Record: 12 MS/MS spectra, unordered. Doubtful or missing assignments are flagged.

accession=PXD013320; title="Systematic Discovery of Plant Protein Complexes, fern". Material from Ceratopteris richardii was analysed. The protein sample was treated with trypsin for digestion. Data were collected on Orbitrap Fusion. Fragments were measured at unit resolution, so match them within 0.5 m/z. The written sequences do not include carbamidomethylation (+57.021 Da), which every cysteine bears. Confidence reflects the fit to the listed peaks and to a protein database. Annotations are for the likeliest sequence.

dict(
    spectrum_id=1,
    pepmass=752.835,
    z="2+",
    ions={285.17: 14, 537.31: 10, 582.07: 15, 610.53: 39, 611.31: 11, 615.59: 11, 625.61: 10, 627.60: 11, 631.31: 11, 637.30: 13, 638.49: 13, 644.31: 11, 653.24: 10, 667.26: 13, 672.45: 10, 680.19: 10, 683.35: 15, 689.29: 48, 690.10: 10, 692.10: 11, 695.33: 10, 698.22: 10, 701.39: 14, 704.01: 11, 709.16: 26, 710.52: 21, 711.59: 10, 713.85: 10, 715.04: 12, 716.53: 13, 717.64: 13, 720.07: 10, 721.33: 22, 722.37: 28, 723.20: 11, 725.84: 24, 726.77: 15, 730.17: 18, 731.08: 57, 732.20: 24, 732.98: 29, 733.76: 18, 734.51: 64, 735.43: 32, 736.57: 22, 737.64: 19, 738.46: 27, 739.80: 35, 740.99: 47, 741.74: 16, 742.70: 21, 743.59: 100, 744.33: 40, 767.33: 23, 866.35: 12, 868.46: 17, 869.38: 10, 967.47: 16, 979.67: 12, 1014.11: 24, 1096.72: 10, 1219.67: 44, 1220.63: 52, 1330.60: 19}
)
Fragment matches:
ion	m/z
prec-18^2	743.59
b7	738.46
y7	767.33
y6	710.52
y8	868.46
y9	967.47
b6	637.30
y6 isotope	711.59
y8 isotope	869.38
y10	1096.72
Top hit: GGYMEVTGFDSDVK
Reliability: probable
Explained intensity: 18%
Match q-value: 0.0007
Stretches of unproven order: G1-M4, F9-K14

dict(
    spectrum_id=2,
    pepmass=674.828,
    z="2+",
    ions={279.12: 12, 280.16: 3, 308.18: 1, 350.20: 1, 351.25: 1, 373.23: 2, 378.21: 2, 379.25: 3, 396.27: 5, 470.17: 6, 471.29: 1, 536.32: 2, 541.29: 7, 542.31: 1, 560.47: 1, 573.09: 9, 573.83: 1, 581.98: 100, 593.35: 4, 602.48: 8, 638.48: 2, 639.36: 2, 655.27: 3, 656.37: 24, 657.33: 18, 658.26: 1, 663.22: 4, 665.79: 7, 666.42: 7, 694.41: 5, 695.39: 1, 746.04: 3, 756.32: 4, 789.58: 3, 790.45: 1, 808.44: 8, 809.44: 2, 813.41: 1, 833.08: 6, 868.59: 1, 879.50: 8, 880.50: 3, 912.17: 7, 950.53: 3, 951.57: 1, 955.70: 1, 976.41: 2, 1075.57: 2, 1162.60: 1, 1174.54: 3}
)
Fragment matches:
ion	m/z
y11^2	581.98
y11-18^2	573.09
y8	879.50
y7	808.44
b6	541.29
prec-18^2	665.79
b5	470.17
y6	694.41
y5	593.35
b8	756.32
y9	950.53
b12	1174.54
y8 isotope	880.50
b7	655.27
y3	373.23
y7 isotope	809.44
b10	976.41
y4	536.32
y6 isotope	695.39
b6 isotope	542.31
b5 isotope	471.29
y9 isotope	951.57
Top hit: ADPDAANTGYVVR
Reliability: confident
Explained intensity: 59%
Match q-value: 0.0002
Protein's organism: Ceratopteris richardii
Stretches of unproven order: A1-D2, P3-D4

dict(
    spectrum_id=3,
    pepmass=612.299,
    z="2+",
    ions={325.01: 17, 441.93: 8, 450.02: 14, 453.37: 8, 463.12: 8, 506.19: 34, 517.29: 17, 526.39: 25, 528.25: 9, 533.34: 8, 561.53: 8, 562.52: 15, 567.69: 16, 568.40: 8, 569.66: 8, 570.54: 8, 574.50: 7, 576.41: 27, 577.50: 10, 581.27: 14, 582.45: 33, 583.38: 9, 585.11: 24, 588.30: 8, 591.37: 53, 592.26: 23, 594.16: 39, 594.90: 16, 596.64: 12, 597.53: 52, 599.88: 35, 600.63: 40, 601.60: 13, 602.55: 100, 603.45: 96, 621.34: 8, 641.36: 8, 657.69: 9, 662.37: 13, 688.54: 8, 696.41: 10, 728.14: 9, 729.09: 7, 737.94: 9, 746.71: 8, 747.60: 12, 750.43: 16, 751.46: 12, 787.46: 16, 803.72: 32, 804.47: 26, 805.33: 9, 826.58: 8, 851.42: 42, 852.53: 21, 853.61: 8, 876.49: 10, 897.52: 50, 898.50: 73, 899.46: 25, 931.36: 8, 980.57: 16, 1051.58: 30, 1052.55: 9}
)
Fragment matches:
ion	m/z
y7	851.42
y4	506.19
y9	1051.58
y9^2	526.39
y7 isotope	852.53
y8	980.57
y6	750.43
y9 isotope	1052.55
y5	621.34
Top hit: TAAETEDFALR
Reliability: confident
Explained intensity: 15%
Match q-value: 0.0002
Protein's organism: Ceratopteris richardii
Stretches of unproven order: T1-A2, F8-R11

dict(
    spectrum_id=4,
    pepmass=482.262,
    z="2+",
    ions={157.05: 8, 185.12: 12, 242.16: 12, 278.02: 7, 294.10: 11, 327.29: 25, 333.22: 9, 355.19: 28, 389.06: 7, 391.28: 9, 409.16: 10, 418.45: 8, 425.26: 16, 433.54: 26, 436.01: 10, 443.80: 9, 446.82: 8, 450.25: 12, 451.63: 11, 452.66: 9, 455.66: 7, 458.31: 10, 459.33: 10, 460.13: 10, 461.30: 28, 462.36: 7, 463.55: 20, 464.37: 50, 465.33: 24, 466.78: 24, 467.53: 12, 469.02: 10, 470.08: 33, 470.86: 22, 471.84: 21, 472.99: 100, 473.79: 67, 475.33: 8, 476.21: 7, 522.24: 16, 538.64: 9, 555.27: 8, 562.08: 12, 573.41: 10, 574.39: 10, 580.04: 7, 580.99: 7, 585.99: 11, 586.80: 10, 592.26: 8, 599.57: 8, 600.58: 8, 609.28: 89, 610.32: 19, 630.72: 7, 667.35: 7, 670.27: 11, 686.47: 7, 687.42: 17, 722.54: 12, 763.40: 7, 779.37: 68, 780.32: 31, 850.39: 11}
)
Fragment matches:
ion	m/z
prec-18^2	472.99
y5	609.28
y7	779.37
y7 isotope	780.32
b4	355.19
y5 isotope	610.32
y4	522.24
b3	242.16
b2	185.12
y8	850.39
b7	670.27
y2	294.10
y3	409.16
a2	157.05
b6	555.27
y5-17	592.26
Top hit: LAGISLDM(+15.99)K
Reliability: confident
Explained intensity: 39%
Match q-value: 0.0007
Protein's organism: Ceratopteris richardii
Stretches of unproven order: M8-K9

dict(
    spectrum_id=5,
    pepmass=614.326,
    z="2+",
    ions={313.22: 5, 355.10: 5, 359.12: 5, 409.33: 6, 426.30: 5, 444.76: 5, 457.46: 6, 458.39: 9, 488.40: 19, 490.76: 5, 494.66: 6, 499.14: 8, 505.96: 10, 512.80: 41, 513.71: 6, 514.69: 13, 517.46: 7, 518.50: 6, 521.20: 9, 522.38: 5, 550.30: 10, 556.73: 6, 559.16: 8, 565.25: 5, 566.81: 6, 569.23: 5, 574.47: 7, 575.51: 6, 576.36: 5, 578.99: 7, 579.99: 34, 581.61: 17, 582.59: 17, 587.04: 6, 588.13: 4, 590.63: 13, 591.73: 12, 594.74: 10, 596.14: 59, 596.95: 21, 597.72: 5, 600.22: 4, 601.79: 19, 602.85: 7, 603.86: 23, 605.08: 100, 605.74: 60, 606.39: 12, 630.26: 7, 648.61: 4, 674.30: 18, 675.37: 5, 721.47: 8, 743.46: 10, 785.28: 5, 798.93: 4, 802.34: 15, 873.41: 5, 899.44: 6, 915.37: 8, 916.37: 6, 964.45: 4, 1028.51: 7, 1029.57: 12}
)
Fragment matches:
ion	m/z
prec-18^2	605.08
y5	488.40
y7	674.30
y8	802.34
y10^2	514.69
y10-18^2	505.96
y11^2	550.30
y9^2	458.39
y6	559.16
y9	915.37
y10	1028.51
b4-17	409.33
b3	313.22
y7 isotope	675.37
y8-17	785.28
b4	426.30
b10-18	964.45
Top hit: QAILQDAGANAR
Reliability: confident
Explained intensity: 31%
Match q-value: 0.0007
Protein's organism: Ceratopteris richardii
Stretches of unproven order: G8-R12

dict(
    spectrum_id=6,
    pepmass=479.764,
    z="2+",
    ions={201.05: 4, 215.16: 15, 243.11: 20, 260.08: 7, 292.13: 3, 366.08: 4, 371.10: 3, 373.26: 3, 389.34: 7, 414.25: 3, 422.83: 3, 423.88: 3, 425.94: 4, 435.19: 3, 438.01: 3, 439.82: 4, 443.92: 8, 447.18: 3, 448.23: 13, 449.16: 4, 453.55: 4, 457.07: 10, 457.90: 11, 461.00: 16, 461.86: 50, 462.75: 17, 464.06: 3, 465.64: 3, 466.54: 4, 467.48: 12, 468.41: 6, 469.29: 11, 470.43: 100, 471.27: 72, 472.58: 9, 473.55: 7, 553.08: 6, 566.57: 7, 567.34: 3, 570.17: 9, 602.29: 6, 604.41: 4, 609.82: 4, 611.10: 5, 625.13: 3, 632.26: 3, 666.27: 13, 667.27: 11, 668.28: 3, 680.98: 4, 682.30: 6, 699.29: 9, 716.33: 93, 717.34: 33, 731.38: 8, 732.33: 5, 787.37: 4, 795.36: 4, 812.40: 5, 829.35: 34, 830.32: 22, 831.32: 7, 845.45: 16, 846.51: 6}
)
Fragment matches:
ion	m/z
prec-18^2	470.43
y6	716.33
y6 isotope	717.34
b2	243.11
y7	845.45
a2	215.16
b6	699.29
b5	570.17
y3	389.34
y2	260.08
b6-17	682.30
y7 isotope	846.51
y5	602.29
b7	812.40
b7-17	795.36
Top hit: IENNVELK
Reliability: confident
Explained intensity: 43%
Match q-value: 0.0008
Protein's organism: Ceratopteris richardii
Stretches of unproven order: N4-V5

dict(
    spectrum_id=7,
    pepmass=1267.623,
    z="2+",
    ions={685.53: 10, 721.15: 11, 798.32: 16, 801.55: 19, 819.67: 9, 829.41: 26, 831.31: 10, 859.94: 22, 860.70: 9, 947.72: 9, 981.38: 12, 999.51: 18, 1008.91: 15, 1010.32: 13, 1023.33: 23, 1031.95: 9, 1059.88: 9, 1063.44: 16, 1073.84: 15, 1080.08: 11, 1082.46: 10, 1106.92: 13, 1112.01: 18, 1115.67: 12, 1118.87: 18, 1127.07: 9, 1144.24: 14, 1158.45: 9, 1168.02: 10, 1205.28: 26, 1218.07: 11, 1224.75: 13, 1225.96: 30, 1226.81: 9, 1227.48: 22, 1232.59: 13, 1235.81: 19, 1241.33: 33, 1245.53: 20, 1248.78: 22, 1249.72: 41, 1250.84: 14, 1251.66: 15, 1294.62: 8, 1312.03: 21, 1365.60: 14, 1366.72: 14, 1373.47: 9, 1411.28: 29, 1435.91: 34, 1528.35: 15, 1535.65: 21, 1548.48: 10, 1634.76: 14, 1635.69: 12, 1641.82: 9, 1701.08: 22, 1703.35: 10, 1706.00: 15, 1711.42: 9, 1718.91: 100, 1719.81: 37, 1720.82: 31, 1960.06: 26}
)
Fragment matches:
ion	m/z
y15	1718.91
y15 isotope	1719.81
y13	1435.91
y7	829.41
y15^2	859.94
y11	1227.48
b13	1535.65
y9	999.51
b7-18	798.32
b15	1706.00
b14	1634.76
b14 isotope	1635.69
b9-17	1082.46
Top hit: (-17.03)-QFVDETIPWAHLDVAGPVWNEK
Reliability: probable
Explained intensity: 30%
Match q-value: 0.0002
Protein's organism: Ceratopteris richardii
Stretches of unproven order: Q1-I7, P8-W9, A10-H11, L12-D13, G16-K22

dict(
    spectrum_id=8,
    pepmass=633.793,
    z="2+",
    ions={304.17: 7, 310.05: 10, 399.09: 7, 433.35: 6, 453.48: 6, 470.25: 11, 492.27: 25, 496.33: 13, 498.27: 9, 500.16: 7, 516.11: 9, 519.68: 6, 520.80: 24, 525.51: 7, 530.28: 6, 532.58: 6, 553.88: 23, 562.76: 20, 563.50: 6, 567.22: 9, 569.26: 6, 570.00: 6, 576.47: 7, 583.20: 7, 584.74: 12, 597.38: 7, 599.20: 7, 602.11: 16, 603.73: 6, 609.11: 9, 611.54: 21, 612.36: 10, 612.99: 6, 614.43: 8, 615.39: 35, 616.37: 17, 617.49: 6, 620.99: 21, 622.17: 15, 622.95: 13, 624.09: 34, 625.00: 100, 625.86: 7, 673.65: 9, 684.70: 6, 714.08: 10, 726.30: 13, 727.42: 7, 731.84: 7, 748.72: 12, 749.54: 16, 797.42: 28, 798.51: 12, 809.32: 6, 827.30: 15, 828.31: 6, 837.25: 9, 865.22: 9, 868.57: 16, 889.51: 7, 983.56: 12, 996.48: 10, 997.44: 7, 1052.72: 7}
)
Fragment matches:
ion	m/z
prec-18^2	625.00
y6	797.42
y4	611.54
y9^2	562.76
y7	868.57
y3	496.33
y5	726.30
y6 isotope	798.51
b5	470.25
y8	996.48
y2	310.05
y4 isotope	612.36
y8 isotope	997.44
y5 isotope	727.42
Top hit: AAQQAADDWYK
Reliability: confident
Explained intensity: 34%
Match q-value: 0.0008
Protein's organism: Ceratopteris richardii
Stretches of unproven order: Y10-K11

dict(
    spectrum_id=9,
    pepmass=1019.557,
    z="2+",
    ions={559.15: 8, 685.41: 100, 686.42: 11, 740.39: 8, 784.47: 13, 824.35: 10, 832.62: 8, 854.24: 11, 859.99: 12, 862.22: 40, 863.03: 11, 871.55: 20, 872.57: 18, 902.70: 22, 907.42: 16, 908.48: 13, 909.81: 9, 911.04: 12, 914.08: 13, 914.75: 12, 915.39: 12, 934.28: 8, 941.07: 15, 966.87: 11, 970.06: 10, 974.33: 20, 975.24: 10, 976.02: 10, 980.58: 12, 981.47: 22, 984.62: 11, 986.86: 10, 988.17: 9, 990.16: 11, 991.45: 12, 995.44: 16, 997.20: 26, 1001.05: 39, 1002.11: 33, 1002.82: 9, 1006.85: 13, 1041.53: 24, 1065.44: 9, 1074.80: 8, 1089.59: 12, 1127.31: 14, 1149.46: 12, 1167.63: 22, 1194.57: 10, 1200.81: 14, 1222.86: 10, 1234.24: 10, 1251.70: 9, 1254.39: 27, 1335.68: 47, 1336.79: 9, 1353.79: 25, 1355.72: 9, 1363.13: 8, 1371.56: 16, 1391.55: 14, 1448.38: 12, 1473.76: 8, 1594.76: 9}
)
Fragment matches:
ion	m/z
y6	685.41
b13-18	1335.68
b13	1353.79
y10	1041.53
b11	1167.63
y8	871.55
y7	784.47
b9-17	980.58
y6 isotope	686.42
y9	984.62
y18^2	970.06
y13	1355.72
b13-18 isotope	1336.79
b7	740.39
Top hit: VDILEIGEQGLSVPELAQK
Reliability: probable
Explained intensity: 31%
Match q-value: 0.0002
Protein's organism: Ceratopteris richardii
Stretches of unproven order: D2-I6, E8-Q9, P14-K19

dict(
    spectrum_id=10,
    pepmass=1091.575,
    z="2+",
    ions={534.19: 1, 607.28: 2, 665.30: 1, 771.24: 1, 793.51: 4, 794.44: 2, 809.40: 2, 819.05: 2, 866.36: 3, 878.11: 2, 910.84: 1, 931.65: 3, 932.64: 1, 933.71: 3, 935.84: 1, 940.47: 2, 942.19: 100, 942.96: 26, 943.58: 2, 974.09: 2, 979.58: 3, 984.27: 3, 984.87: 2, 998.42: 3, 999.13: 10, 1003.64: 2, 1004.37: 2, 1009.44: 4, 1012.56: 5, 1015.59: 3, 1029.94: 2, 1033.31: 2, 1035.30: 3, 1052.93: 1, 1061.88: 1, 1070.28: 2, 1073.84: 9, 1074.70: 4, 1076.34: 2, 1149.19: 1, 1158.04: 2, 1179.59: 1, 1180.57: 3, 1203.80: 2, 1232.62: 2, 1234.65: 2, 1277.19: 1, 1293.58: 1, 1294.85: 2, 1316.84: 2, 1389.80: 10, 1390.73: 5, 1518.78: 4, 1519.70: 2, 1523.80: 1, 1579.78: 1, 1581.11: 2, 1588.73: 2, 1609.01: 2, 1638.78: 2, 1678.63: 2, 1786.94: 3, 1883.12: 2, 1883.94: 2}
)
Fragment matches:
ion	m/z
y18^2	942.19
y13	1389.80
y13 isotope	1390.73
b8	793.51
y14	1518.78
y8	866.36
y9	979.58
b8 isotope	794.44
b10	1003.64
y14 isotope	1519.70
b12	1203.80
y7	809.40
b13	1316.84
Top hit: SVLPPGLEPITVLGGAFDDER
Reliability: probable
Explained intensity: 49%
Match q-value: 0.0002
Protein's organism: Ceratopteris richardii
Stretches of unproven order: S1-L3, P4-L7, P9-I10, T11-V12, G15-R21

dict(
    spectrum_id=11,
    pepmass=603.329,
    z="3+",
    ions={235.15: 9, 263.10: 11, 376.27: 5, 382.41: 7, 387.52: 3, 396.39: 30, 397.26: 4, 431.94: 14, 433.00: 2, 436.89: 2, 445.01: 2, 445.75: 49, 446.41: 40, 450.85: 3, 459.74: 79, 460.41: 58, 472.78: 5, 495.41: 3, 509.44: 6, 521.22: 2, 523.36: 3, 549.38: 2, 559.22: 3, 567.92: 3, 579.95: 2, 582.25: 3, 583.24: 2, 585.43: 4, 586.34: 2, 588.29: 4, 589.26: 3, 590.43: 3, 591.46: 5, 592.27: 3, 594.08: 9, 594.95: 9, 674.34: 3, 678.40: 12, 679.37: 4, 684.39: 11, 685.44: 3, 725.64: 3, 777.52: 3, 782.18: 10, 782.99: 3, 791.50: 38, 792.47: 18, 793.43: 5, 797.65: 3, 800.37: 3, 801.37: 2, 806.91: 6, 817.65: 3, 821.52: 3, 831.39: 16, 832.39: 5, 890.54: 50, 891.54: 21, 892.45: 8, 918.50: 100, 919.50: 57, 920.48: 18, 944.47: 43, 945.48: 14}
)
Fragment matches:
ion	m/z
y8	918.50
y8^2	459.74
y8 isotope	919.50
b9	890.54
b9^2	445.75
b8	791.50
b8^2	396.39
b9 isotope	891.54
b8 isotope	792.47
b7	678.40
b15^2	782.18
y9^2	509.44
b7 isotope	679.37
y7	821.52
b16^2	817.65
y6	674.34
b14^2	725.64
b11^2	567.92
b6	549.38
Top hit: AHAIGVELVPFDEALAR
Reliability: confident
Explained intensity: 57%
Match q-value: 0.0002
Protein's organism: Ceratopteris richardii
Stretches of unproven order: A1-V6, D12-A14

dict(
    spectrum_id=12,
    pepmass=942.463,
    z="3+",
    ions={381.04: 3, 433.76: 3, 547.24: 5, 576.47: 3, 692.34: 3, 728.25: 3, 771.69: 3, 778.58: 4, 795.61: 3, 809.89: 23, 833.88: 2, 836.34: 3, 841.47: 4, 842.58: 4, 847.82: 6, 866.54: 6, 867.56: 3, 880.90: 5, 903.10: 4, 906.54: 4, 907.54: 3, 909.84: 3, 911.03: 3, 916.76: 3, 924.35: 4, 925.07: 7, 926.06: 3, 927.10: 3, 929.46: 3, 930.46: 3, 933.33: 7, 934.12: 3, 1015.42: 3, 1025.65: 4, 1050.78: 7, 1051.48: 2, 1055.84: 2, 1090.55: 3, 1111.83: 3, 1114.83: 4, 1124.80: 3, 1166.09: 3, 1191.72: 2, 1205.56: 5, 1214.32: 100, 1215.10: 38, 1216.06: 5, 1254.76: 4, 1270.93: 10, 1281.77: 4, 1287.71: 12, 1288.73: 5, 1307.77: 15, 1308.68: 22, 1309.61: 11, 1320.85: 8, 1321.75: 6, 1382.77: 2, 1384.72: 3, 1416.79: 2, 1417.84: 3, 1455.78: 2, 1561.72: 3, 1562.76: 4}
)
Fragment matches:
ion	m/z
y22^2	1214.32
y22^3	809.89
y23^2	1270.93
y19^2	1050.78
y8	866.54
y8 isotope	867.56
Top hit: ALTLPTEAEIM(+15.99)DLMEVADPDAVHTAR
Reliability: possible
Other possibilities: ALTLPTEAEIMDLM(+15.99)EVADPDAVHTAR (possible)
Positional isomers that this scan does not fully resolve.